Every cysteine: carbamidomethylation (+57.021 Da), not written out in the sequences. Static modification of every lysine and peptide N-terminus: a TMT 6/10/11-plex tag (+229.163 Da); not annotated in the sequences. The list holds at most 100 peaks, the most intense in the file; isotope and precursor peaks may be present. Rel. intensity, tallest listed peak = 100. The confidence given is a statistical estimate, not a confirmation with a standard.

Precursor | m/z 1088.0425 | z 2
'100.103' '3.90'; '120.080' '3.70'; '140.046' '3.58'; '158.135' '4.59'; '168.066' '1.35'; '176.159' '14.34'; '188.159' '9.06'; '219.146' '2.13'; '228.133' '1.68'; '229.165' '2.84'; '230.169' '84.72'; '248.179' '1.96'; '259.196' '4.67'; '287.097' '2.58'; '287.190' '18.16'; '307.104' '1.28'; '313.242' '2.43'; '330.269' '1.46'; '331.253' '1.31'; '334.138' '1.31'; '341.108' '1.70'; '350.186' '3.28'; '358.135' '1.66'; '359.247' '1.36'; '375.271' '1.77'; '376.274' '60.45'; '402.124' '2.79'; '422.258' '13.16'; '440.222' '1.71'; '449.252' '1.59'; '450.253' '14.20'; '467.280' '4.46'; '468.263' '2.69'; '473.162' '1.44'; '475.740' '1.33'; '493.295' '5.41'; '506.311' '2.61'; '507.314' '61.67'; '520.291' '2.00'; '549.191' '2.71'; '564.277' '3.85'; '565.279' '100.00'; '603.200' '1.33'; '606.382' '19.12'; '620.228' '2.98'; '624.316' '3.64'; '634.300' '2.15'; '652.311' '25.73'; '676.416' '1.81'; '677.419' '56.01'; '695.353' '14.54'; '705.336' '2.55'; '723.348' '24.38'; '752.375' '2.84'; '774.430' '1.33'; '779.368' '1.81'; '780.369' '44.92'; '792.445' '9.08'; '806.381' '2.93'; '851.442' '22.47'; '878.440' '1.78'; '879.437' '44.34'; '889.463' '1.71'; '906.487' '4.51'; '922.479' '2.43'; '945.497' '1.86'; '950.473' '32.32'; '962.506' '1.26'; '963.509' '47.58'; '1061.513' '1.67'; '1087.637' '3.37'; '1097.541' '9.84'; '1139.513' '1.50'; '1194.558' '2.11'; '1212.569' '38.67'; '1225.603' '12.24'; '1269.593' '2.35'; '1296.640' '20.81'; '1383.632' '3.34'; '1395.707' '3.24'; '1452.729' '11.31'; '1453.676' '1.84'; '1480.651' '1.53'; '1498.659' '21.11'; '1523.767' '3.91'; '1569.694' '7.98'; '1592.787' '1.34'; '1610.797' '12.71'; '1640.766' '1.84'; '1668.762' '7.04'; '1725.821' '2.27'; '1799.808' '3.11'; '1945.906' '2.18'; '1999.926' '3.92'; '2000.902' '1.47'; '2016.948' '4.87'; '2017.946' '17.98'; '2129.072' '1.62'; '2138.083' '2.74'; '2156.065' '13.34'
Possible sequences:
- GYDSAGVAFDGNDAVMK	confident
Monoisotopic mass: 2174.0720 Da; Error: -0.7 ppm; Bonds covered: 16 of 16; From protein: glutamine--fructose-6-phosphate transaminase (isomerizing) (NEMVEDRAFT_v1g175439, A7SXV0); Protein's organism: Nematostella vectensis
Explained peaks:
120.080	imm(F)
228.133	int(AGV)
230.169	intact tag
259.196	a1
287.097	int(DGN)
287.190	b1
334.138	int(AFD)
358.135	int(GNDA)
359.247	y1-NH3
376.274	y1
402.124	int(DGND)
422.258	a2
450.253	b2
507.314	y2
565.279	b3
606.382	y3
624.316	a4
634.300	b4-H2O
652.311	b4
677.419	y4
695.353	a5
705.336	b5-H2O
723.348	b5
752.375	a6
774.430	y5-H2O
780.369	b6
792.445	y5
851.442	a7
879.437	b7
889.463	y6-NH3
906.487	y6
922.479	a8
945.497	y7-H2O
950.473	b8
963.509	y7
1061.513	y8-NH3
1097.541	b9
1194.558	b10-H2O
1212.569	b10
1225.603	y9
1269.593	b11
1296.640	y10
1383.632	b12
1395.707	y11
1452.729	y12
1480.651	b13-H2O
1498.659	b13
1523.767	y13
1569.694	b14
1592.787	y14-H2O
1610.797	y14
1640.766	a15
1668.762	b15
1725.821	y15
1799.808	b16

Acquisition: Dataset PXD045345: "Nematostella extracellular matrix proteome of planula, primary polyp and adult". The sample under study is from Nematostella vectensis. The sample: material: decellularized mesoglea (extracellular matrix). Cleaved with trypsin. Data acquired on Q Exactive.